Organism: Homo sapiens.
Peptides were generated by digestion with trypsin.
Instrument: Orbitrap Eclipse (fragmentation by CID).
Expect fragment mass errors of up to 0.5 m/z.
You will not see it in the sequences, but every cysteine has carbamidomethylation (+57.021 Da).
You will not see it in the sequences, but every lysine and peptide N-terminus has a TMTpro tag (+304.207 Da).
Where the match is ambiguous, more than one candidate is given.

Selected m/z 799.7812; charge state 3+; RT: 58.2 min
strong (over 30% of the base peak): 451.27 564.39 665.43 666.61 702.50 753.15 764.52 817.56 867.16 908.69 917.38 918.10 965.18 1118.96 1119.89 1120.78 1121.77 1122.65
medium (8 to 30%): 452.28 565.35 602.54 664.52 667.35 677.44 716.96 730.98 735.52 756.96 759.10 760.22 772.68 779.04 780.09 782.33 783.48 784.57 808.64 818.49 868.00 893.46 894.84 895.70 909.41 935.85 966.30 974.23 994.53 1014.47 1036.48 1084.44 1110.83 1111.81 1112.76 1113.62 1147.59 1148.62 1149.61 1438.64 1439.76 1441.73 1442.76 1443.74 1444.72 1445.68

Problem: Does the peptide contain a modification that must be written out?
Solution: No reportable modification.

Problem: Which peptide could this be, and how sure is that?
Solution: MSRPEAVQEATEVTLK
Conf.: almost certain

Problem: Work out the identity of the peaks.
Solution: 451.27 y1, 564.39 y2, 665.43 y3, 764.52 y4, 893.46 y5, 994.53 y6, 602.54 b8^2, 667.35 b9^2, 702.50 b10^2, 753.15 b11^2, 817.56 b12^2, 867.16 b13^2, 917.38 b14^2, 974.23 b15^2, 908.69 b14-H2O^2, 965.18 b15-H2O^2, 452.28 y1 13C, 565.35 y2 13C, 666.61 y3 13C